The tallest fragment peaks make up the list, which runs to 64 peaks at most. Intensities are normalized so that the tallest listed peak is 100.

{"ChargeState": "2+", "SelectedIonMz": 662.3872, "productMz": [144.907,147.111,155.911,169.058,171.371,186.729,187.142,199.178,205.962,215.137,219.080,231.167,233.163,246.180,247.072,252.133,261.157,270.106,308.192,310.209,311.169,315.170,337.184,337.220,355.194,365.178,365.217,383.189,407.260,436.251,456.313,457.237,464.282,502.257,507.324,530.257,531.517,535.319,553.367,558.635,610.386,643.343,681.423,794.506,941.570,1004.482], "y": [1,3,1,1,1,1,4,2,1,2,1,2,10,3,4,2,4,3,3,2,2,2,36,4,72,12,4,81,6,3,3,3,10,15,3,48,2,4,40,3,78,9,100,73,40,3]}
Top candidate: (pyro)-QGTIFLAGPPLVK (prob. 0.99)
Chemical formula: C64H102N14O16
Calculated monoisotopic mass: 1322.7598 Da
Mass error: +0.0 ppm
Intensity explained: 85%
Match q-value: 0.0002
From protein: Methylcrotonoyl-CoA carboxylase beta chain, mitochondrial (MCCC2, Q9HCC0)
Protein's organism: Homo sapiens
Observed mass: 1322.760 Da
What each peak is: 147.111: y1; 169.058: b2; 187.142: int. TI-CO; 215.137: int. TI; 233.163: int. IF-CO; 246.180: y2; 252.133: int. GPP; 261.157: int. IF; 270.106: b3; 308.192: int. PPL; 310.209: int. PLV; 355.194: a4; 365.178: b4-H2O; 365.217: int. GPPL; 383.189: b4; 407.260: int. PPLV; 456.313: y4; 530.257: b5; 553.367: y5; 610.386: y6; 643.343: b6; 681.423: y7; 794.506: y8; 941.570: y9

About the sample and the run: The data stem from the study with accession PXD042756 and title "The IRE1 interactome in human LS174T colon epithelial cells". The material is from Homo sapiens. Sample conditions: strain: LS174T; material: colon epithelial cell line. Proteolysis: trypsin. Spectrometer: Q Exactive. The software merged each recognised isotope cluster into one peak at charge 1.